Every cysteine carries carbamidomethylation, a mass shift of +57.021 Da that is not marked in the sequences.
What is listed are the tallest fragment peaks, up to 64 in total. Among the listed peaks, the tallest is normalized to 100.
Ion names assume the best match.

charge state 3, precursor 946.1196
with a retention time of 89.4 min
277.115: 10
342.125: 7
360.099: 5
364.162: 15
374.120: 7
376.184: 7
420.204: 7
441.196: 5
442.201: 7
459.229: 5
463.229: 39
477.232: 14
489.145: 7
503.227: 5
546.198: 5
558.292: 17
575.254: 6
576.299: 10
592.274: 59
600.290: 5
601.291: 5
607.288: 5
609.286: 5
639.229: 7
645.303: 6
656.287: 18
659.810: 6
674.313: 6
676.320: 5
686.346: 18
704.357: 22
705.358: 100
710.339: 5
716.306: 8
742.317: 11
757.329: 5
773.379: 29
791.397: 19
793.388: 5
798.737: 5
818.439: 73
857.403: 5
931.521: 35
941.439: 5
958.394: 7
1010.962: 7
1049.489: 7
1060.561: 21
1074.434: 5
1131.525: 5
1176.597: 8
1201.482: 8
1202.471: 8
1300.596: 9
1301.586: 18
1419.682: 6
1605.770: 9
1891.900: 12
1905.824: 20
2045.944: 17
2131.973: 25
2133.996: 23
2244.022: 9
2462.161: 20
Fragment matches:
- 364.162: y3+
- 463.229: y4+
- 592.274: y5+
- 705.358: y6+
- 818.439: y7+
- 931.521: y8+
- 1060.561: y9+
- 710.339: y12++
- 1605.770: y14+
- 2045.944: y18+
- 277.115: b2+
- 376.184: b3+
- 477.232: b4+
- 576.299: b5+
- 704.357: b6+
- 791.397: b7+
- 1905.824: b17+
- 2131.973: b19+
- 575.254: y5-NH3+
- 2244.022: y20-NH3+
- 459.229: b4-H2O+
- 558.292: b5-H2O+
- 686.346: b6-H2O+
- 773.379: b7-H2O+
- 1300.596: b12-H2O+
- 1301.586: b12-NH3+
- 342.125: int. PDE
- 360.099: int. DED
- 374.120: int. EDE
- 441.196: int. PDEV
- 489.145: int. DEDE
Candidate peptides:
1. FEVTVQSPDEVSVDEDELLIEVCGK: 99%
Chemical formula: C122H194N28O47S
Theoretical neutral mass: 2835.3372 Da
Precursor error: -0.1 ppm
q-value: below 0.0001
Protein match: Alpha-2-macroglobulin-like (LOC113058413, A0A6P6LBR4)
Protein positions: 226-250
Measured neutral mass: 2835.337 Da
Order not shown by the fragments: F1-E2, P8-V11, S12-V13, D14-D16, C23-K25

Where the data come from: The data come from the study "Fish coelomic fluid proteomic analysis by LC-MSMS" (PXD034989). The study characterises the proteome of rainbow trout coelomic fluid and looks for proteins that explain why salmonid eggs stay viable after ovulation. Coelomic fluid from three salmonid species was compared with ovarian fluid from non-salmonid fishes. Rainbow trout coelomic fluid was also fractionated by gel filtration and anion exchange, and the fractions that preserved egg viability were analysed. The sample was digested using trypsin. Spectra were acquired on timsTOF Pro.